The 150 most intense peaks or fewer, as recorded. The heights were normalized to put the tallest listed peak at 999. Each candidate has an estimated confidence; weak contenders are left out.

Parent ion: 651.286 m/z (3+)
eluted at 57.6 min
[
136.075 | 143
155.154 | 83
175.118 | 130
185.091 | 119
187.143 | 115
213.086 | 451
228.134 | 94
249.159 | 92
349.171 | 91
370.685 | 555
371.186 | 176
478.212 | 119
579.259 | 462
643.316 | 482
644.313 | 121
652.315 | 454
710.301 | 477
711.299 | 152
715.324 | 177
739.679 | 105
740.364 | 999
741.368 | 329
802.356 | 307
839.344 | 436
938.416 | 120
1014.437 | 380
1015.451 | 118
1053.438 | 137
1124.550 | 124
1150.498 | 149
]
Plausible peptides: {"KEDINDSPDVEMTESDK": "99%"}
Formula: C78H126N20O36S; Explained intensity: 48%; Bond coverage: 9 of 16; Source protein: SAGA complex/NuA4 acetyltransferase complex subunit TRA1 (TRA1, P38811); Protein positions: 536-552; Taxon: Saccharomyces cerevisiae; Neutral mass: 1950.836 Da; Residues whose order the peaks leave open: K1-D6, S15-K17
Annotation: y6 at 710.301 | y5 at 579.259 | internal-PD at 213.086 | y7 at 839.344 | b9 at 1014.437 | b7 at 802.356 | b6 at 715.324 | y6 13C at 711.299 | y10 at 1150.498 | y9 at 1053.438 | y8 at 938.416 | y4 at 478.212 | internal-SP at 185.091 | internal-IN at 228.134 | y3 at 349.171

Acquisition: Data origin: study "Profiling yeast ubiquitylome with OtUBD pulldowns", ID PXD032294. The sample was obtained from Saccharomyces cerevisiae. enzyme=trypsin. The mass spectrometer used for acquisition was Q Exactive.